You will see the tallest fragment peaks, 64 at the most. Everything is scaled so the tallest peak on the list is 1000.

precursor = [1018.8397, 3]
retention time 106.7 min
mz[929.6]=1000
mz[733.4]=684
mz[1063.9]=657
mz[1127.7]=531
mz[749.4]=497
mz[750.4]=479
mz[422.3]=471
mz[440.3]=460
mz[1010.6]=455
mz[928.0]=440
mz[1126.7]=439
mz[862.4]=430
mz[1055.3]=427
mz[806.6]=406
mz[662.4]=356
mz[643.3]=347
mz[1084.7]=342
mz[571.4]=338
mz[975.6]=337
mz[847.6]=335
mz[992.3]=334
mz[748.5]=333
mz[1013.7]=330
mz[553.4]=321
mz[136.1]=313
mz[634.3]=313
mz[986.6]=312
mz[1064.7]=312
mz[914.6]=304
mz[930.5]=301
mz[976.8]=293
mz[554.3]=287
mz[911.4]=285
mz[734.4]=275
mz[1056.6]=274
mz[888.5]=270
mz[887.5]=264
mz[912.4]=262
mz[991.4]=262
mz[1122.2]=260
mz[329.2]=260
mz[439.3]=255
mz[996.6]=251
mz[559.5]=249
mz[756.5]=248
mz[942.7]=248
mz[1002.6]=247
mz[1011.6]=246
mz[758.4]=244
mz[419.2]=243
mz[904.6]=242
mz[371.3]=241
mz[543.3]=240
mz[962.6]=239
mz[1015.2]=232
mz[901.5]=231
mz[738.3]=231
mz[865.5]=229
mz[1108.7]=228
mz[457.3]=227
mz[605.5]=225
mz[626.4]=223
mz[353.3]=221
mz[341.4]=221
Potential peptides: {"M[Oxidation]ADHYVPVPGGPNNNNYANVELILDIAK": "less likely, 30%", "MADH[Oxidation]YVPVPGGPNNNNYANVELILDIAK": "less likely, 10%"}
Observed mass: 3053.497 Da
Assignments (top candidate): Imm-Y (136.1) | y5 (559.5) | b5 (634.3) | b6 or b14 2+ (733.4) | b16 2+ (847.6) | b8-H2O (911.4) | y8 (914.6) | b8 (929.6) | b8 isotope (930.5) | y18 2+ (986.6) | y9-NH3 (996.6) | y9 (1013.7) | y19 2+ (1015.2) | y20 2+ (1063.9) | y10 (1127.7)

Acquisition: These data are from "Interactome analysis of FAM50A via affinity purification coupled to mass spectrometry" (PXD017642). The biological source of the sample is Homo sapiens. Conditions of this sample: strain: HEK-293T/17; material: cells, whole-cell extract; extract: streptavidin affinity purification, on-bead tryptic digest. Digestion enzyme: trypsin. The fragmentation method was HCD, and the measurements were made on Orbitrap Fusion. Fragment masses are of low resolution, good to about 0.5 m/z.